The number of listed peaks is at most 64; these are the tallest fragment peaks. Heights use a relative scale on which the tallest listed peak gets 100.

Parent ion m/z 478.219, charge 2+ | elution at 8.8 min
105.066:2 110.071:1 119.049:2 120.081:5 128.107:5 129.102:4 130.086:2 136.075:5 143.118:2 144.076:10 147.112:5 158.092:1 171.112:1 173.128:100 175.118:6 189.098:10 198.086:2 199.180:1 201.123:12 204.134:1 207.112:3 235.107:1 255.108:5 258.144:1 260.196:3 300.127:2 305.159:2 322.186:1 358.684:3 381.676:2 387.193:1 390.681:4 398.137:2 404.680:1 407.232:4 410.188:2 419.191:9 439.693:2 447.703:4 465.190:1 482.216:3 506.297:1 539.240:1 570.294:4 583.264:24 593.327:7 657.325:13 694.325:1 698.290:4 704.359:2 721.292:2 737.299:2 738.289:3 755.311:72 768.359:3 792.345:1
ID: SIGDTC(cam)FR
Reliability: very high, 99%
Modifications: carbamidomethylation on C6; Matched intensity: 64%; Protein match: Myosin IE heavy chain (myoE, Q03479); Residues: 497-504; Stretches of unproven order: S1-I2
Fragment annotation: 120.08 -> F immonium; 143.12 -> internal-IG-CO; 158.09 -> y1-NH3+; 171.11 -> internal-IG; 173.13 -> a2+; 175.12 -> y1+; 201.12 -> b2+; 258.14 -> b3+; 305.16 -> y2-NH3+; 322.19 -> y2+; 465.19 -> y3-NH3+; 482.22 -> y3+; 583.26 -> y4+; 698.29 -> y5+; 737.30 -> y6-H2O+; 738.29 -> y6-NH3+; 755.31 -> y6+

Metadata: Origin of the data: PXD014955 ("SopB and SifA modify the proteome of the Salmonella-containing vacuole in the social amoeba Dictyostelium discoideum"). The study covers Dictyostelium discoideum and Salmonella enterica subsp. enterica serovar Typhimurium str. 14028S. Vacuole-enriched fractions run on NuPAGE 4-12% gel, each lane cut into 10 slices, reduced, alkylated, in-gel trypsin digestion, C18 desalting; nano-LC (EASY-nLC 1000, 15 cm C18, 30 min gradient) on Q Exactive Plus, DDA top-10 HCD. Sample details: fraction: gel slice 3. Protease for the digest: trypsin. The technique used to fragment the peptides was HCD.